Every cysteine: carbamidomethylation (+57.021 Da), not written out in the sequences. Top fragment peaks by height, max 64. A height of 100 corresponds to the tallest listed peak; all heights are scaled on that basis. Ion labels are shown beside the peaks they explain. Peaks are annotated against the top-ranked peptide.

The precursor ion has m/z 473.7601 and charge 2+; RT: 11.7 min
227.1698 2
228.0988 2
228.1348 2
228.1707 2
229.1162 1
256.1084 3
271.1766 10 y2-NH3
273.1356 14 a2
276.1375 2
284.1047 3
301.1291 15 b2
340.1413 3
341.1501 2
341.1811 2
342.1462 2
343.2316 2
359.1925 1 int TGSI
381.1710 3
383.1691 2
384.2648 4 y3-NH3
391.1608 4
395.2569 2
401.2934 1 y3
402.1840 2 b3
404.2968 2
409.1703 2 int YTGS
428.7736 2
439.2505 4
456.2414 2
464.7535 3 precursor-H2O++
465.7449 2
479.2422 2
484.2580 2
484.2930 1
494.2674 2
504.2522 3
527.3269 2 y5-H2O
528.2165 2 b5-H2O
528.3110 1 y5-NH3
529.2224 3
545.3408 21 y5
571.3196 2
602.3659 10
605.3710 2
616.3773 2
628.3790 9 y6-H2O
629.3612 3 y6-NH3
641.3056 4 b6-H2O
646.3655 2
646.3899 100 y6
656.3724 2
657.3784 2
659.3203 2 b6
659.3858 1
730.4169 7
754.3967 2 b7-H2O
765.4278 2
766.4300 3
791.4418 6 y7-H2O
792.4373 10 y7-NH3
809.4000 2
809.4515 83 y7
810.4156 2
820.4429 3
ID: HYTGSILR
Estimated confidence: 0.99
Other possibilities: none found
Modified residues: none
Molecular formula: C42H67N13O12
Calculated mass: 945.5032 Da
Precursor mass error: +2.6 ppm
Matched intensity: 74%
Bonds covered: 5 of 7
Order taken from the database: G4-S5, L7-R8

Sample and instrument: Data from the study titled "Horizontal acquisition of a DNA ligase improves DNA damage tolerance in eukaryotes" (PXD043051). Organism: Adineta vaga. The sample: material: whole animal soluble protein extract. Proteolytic enzyme: trypsin. Instrument = timsTOF Pro.